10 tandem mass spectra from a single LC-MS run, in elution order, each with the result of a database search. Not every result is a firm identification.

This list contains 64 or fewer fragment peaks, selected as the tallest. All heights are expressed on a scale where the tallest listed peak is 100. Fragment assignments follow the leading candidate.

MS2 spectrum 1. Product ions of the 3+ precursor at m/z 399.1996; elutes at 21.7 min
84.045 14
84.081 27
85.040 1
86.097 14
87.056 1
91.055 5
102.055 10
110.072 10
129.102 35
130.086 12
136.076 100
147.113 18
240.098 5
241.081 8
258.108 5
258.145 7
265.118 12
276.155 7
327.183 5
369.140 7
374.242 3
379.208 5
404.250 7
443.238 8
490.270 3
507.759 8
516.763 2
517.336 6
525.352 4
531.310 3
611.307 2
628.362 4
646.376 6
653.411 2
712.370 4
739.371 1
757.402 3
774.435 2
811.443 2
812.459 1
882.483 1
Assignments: y1 (147.113) | y2 (276.155) | y3 (404.250) | y4 (517.336) | y5 (646.376) | y6 (774.435) | y8 2+ (516.763) | y1-H2O (129.102) | y1-NH3 (130.086) | y2-H2O (258.145) | y5-H2O (628.362) | y6-NH3 (757.402) | y6-NH3 2+ (379.208) | y7-H2O 2+ (443.238) | y8-H2O 2+ (507.759) | a2 (265.118) | int EQ-H2O (240.098) | int EQ (258.108) | Imm-E-H2O (84.045) | Imm-K-NH3 (84.081) | Imm-L/I (86.097) | Imm-E (102.055) | Imm-Y (136.076)
Proposed peptide: YEEQELKEK - 0.99

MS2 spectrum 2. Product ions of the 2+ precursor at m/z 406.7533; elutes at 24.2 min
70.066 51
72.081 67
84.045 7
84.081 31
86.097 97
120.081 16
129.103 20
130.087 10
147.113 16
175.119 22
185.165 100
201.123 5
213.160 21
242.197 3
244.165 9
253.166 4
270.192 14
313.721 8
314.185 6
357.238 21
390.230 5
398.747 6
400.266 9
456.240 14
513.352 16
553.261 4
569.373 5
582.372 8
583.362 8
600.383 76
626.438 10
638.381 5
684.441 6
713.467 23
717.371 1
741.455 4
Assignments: y1 (147.113) | y2 (244.165) | y3 (400.266) | y4 (513.352) | y5 (626.438) | y5 2+ (313.721) | y6 (741.455) | y1-H2O (129.103) | y1-NH3 (130.087) | Imm-P (70.066) | Imm-K-NH3 (84.081) | Imm-L/I (86.097)
Proposed peptide: ADLIRPK - 0.99

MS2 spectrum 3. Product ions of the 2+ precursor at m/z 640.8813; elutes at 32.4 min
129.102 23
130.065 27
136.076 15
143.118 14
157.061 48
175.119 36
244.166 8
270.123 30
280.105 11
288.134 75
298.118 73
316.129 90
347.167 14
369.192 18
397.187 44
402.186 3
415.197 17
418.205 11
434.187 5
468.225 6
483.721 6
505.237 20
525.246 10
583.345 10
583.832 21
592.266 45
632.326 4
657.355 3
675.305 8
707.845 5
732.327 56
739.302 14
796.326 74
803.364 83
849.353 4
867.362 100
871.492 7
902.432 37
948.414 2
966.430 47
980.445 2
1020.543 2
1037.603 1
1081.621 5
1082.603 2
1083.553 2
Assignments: y2 (244.166) | y7 (657.355) | y9 (871.492) | y11 (1081.621) | b11 (1037.603) | y1-H2O (129.102)
Proposed peptide: KAPLTLAGSPTPK - 0.90

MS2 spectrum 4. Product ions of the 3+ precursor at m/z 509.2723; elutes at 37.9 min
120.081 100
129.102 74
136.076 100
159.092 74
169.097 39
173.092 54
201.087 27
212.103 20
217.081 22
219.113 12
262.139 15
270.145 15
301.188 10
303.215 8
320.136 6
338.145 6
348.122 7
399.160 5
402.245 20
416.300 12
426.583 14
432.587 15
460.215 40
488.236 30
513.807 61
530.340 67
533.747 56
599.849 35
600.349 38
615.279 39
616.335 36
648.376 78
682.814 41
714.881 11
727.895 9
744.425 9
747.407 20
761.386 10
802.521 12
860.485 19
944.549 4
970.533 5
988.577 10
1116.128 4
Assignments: y3 (301.188) | y7 (747.407) | y8 (860.485) | y9 (988.577) | y13 2+ (727.895) | b2 (201.087) | y1-H2O (129.102) | b7-H2O (761.386) | a2 (173.092) | int EAH-H2O (320.136) | int EAH (338.145) | Imm-F (120.081)
Proposed peptide: AEEAHKIFEGLGPK - 0.90
Probably mixed in: FAGSAGWEGTESLKKPEDK [z=4] - b2 (219.113) | y2 (262.139) | y4 (488.236) | y5 (616.335) | y6 (744.425) | y8 (944.549)

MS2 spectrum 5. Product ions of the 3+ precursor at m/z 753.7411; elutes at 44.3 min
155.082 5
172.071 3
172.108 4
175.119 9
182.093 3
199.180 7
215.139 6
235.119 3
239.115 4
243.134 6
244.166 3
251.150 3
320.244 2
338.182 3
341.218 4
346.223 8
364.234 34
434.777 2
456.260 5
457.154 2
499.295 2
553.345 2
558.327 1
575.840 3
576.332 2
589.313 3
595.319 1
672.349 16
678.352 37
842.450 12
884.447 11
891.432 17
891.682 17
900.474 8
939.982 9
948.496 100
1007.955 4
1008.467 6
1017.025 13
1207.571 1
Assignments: y2 (244.166) | y7 2+ (434.777) | y8 2+ (499.295) | y14 2+ (842.450) | y16 2+ (948.496) | y17 2+ (1017.025) | y17 3+ (678.352) | b3 (364.234) | y16-NH3 2+ (939.982) | b3-H2O (346.223) | a2 (199.180) | int LE-CO (215.139) | int HP (235.119) | int LE (243.134) | int IH (251.150) | int PDED (457.154)
Proposed peptide: LIHPDEDISLEERRAQLPK - 0.90

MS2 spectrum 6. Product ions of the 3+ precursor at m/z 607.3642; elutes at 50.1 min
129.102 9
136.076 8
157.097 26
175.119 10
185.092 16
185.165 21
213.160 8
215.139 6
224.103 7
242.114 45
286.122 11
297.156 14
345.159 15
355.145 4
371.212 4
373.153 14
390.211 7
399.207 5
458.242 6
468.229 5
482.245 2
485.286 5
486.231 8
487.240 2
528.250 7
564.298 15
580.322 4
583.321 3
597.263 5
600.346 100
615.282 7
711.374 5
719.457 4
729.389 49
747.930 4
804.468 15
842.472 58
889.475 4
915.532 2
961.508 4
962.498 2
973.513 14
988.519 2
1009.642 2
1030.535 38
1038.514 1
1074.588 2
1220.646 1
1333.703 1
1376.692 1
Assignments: y6 (719.457) | y12 2+ (747.930) | y13 2+ (804.468) | b2 (213.160) | y1-H2O (129.102) | a2 (185.165) | Imm-Y (136.076)
Proposed peptide: LVIDVIRYEPPHIKK - 0.60

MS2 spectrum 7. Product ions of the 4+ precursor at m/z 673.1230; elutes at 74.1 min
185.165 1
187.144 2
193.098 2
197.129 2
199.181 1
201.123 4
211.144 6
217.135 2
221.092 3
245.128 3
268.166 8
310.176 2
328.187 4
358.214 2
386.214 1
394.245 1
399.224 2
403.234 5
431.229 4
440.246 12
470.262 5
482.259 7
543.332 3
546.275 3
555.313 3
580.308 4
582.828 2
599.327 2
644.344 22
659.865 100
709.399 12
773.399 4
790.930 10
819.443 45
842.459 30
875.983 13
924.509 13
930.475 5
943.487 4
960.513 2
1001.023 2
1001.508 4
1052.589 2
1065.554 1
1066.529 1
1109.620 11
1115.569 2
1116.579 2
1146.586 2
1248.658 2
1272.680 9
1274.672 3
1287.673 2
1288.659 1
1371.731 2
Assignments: y3 2+ (187.144) | y15 2+ (709.399) | b2 (245.128) | b6 (773.399) | b10 2+ (580.308) | b11 (1272.680) | b22 2+ (1115.569) | a2 (217.135)
Proposed peptide: LMTDRRIGCLLSGGLDSSLVAASLLK - 0.60

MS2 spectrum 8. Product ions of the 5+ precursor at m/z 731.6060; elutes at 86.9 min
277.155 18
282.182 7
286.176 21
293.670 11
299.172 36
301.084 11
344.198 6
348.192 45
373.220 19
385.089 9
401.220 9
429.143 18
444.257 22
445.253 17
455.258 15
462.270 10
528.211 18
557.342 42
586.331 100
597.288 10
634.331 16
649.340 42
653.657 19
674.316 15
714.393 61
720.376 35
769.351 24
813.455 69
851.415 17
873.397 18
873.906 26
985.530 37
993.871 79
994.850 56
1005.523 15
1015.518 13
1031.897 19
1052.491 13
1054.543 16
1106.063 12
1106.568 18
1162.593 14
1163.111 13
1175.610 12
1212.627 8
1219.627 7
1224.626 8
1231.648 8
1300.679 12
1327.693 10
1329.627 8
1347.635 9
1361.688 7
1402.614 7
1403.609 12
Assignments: y3 (373.220) | y4 (444.257) | y5 (557.342) | y18 2+ (985.530) | y22 2+ (1231.648) | y27 3+ (993.871) | b3 (286.176)
Proposed peptide: TLAYLLPAIVHINHQPYLERGDGPICLVLAPTR - 0.60

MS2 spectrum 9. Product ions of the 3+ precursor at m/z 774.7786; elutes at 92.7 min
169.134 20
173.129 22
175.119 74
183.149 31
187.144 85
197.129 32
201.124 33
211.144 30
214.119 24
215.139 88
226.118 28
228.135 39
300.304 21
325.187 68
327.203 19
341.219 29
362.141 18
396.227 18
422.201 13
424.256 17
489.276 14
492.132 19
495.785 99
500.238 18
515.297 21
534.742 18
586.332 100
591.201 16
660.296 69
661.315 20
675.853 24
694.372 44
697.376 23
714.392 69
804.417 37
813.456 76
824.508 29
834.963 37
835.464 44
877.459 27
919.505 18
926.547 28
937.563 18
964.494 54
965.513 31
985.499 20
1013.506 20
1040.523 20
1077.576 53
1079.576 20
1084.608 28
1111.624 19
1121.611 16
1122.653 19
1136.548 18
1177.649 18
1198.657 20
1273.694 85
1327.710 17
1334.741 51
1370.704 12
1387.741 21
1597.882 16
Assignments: y1 (175.119) | y8 (877.459) | y9 (964.494) | y10 (1077.576) | y12 (1273.694) | y13 (1387.741) | y13 2+ (694.372) | y15 (1597.882) | y16 2+ (834.963) | b2 (215.139) | y13-NH3 (1370.704) | b2-H2O (197.129) | a2 (187.144) | int PLN (325.187) | int LVN (327.203) | int NLL (341.219) | int APLN (396.227) | int LNPV (424.256) | y16 2+ isotope (835.464)
Proposed peptide: TLVNLLAPLNPVLSTAALDCKR - 0.90

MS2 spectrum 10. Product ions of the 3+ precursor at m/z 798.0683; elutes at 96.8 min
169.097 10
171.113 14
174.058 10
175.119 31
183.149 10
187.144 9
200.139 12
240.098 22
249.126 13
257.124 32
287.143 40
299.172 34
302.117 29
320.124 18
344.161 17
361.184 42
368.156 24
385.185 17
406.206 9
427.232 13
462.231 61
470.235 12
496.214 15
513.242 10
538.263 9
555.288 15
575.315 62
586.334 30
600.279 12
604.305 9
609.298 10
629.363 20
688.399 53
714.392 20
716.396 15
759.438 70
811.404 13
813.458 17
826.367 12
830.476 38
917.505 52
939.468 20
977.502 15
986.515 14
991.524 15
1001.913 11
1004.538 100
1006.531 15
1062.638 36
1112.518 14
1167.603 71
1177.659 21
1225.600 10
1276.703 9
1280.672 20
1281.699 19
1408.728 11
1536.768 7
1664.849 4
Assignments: y1 (175.119) | y3 (361.184) | y4 (462.231) | y5 (575.315) | y6 (688.399) | y7 (759.438) | y8 (830.476) | y9 (917.505) | y10 (1004.538) | y11 (1167.603) | y12 (1280.672) | y13 (1408.728) | y15 (1664.849) | b1 (174.058) | b2 (287.143) | b3 (344.161) | b5 (600.279) | b9 (1112.518) | b10 (1225.600) | y10-H2O (986.515) | int LG (171.113) | int QQ (257.124) | int LGQ (299.172) | int QQQ (385.185) | int LGQQ (427.232) | int QQQQ (513.242)
Proposed peptide: (+42.01)-MLGQQQQQQLYSSAALLTGER - 0.99

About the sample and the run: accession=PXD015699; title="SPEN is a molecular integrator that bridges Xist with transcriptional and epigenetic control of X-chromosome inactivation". Sample source (organism): Mus musculus. Conditions of this sample: material: nuclear extract; extract: GFP-trap immunoprecipitate. Proteolytic enzyme: trypsin. Measured on Q Exactive HF-X (HCD).